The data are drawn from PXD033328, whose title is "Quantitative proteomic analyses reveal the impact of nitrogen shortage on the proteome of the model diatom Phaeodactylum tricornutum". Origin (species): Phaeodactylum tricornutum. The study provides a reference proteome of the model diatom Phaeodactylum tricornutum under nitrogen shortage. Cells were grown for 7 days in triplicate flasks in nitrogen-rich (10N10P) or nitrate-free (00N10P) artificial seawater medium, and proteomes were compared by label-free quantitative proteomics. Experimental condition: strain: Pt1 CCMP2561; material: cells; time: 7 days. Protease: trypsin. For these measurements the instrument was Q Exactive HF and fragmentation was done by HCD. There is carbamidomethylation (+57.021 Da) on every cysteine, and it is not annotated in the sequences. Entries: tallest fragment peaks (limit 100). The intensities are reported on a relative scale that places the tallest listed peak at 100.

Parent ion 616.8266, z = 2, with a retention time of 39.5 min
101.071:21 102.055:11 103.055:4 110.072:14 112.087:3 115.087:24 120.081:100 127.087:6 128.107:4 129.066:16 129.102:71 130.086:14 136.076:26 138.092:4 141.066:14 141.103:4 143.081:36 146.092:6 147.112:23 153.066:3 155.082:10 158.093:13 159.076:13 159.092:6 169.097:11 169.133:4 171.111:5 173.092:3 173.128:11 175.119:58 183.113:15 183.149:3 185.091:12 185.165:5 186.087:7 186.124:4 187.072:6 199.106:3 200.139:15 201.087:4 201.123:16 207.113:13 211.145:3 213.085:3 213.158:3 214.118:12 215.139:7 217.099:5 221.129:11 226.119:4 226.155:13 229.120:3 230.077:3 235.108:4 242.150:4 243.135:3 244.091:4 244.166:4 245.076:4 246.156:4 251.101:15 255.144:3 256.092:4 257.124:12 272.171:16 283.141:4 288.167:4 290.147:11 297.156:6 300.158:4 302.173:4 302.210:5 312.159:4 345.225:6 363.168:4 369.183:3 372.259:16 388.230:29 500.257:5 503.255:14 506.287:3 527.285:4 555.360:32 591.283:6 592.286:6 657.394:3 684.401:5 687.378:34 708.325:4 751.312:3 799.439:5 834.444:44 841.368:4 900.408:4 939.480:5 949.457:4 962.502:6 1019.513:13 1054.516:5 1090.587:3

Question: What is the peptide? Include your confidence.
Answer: AAAGQFALDAAAR
Conf.: 0.90
Close rivals: n/a

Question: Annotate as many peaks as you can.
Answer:
imm Q 101.07
imm R-NH3 112.09
a2+ 115.09
imm F 120.08
b2+ 143.08
y1-NH3+ 158.09
y1+ 175.12
a3+ 186.12
b3+ 214.12
y2+ 246.16
int. AGQ 257.12
y6-NH3++ 300.16
y4+ 388.23
y5+ 503.26
y7+ 687.38
y8+ 834.44
y9+ 962.50

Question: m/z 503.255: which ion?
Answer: m/z 503.255 corresponds to y5+, i.e. the last 5 residues (DAAAR), charge 1+.